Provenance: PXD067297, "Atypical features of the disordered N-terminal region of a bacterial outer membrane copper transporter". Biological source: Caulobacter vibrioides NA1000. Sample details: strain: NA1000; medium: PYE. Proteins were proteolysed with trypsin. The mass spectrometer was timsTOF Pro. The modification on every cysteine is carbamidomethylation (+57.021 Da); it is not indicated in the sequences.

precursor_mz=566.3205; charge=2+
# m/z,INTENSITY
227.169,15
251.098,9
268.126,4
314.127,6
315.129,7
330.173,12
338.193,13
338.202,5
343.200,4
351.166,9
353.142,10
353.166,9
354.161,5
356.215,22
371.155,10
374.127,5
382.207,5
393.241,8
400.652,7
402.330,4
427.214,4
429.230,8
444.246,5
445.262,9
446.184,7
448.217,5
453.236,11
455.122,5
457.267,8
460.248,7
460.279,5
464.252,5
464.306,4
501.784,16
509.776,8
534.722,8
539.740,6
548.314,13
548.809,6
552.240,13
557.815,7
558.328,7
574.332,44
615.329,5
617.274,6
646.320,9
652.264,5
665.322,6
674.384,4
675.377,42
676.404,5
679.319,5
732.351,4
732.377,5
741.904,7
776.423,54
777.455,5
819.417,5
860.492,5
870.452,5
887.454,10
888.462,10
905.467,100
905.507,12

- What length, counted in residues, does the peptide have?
  Number of residues: 11.

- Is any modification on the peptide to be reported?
  Yes. The peptide carries the following: deamidation on Q3.

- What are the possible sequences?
  LIQ[+0.9840]TTGGLTAR [99%]

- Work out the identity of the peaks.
  330.17 is y3-NH3, 338.19 is y7^2, 338.20 is b3-H2O, 356.22 is b3, 453.24 is y9^2, 457.27 is b4, 509.78 is y10^2, 557.82 is precursor-NH3^2, 574.33 is y6, 615.33 is b6, 675.38 is y7, 776.42 is y8, 887.45 is y9-H2O, 888.46 is y9-H2O M+1, 905.47 is y9

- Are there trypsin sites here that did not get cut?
  Zero missed sites.